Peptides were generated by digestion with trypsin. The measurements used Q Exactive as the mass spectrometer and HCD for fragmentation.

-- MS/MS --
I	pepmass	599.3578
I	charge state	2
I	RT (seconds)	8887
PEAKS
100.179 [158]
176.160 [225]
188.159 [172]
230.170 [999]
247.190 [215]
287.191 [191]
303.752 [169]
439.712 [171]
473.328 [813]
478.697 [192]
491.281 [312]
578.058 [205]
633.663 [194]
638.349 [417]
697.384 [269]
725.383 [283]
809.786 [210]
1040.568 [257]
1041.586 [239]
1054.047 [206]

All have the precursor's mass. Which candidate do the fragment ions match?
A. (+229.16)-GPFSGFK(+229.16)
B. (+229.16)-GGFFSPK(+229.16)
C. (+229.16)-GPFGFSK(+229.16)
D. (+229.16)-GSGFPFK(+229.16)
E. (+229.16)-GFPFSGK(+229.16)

Best fit: B
How many b and y ions match? 1 for A, 5 for B, 1 for C, 1 for D and 1 for E.

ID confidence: 0.95
Peak identities: 473.33: y2, 287.19: b1, 491.28: b3, 638.35: b4, 725.38: b5, 697.38: a5, 230.17: tag ion